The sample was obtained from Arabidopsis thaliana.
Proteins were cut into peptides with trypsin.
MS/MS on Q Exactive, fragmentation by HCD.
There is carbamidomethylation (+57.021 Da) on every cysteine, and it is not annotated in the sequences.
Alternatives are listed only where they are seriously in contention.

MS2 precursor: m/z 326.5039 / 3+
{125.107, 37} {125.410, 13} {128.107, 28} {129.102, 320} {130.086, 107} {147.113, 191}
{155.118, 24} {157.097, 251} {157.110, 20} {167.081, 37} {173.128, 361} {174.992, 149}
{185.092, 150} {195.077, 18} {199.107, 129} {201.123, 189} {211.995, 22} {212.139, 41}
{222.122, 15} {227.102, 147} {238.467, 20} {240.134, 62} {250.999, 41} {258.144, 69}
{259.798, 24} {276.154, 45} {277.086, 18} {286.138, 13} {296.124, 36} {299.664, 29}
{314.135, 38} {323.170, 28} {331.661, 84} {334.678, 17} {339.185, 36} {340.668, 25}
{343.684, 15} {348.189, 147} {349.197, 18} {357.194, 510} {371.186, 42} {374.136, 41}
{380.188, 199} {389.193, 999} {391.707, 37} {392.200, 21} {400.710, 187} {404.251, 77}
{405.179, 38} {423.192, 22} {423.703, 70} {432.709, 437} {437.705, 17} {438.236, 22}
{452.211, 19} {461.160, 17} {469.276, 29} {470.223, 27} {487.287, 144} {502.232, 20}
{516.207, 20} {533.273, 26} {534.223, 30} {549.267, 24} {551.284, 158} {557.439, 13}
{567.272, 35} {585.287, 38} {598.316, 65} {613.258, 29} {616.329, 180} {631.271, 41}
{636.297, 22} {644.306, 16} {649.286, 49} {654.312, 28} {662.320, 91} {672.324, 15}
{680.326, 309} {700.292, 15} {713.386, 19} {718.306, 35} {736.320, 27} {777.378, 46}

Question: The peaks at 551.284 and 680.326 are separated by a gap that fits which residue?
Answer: Peak-to-peak difference 129.042; matches glutamate (E), residue mass 129.043.

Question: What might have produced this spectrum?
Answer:
- ISPEM[Oxidation]KEK	0.99

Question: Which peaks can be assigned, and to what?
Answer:
  389.193 y6^2
  357.194 y6-64^2
  432.709 y7^2
  173.128 a2
  129.102 y1-18
  680.326 y5
  157.097 int. SP-28
  380.188 y6-18^2
  147.113 y1
  201.123 b2
  400.710 y7-64^2
  616.329 y5-64
  551.284 y4
  185.092 int. SP
  227.102 int. PE
  487.287 y4-64
  199.107 int. PE-28
  130.086 y1-17
  662.320 y5-18
  331.661 y5-18^2
  404.251 y3
  423.703 y7-18^2
  258.144 y2-18
  777.378 y6
  276.154 y2
  374.136 int. PEM[Oxidation]
  631.271 int. PEM[Oxidation]KE
  405.179 int. EM[Oxidation]K
  314.135 int. SPE
  167.081 int. SP-18
  296.124 int. SPE-18
  534.223 int. EM[Oxidation]KE
  533.273 y4-18
  340.668 y5^2
  259.798 y6^3
  502.232 int. PEM[Oxidation]K
  713.386 y6-64
  277.086 int. EM[Oxidation]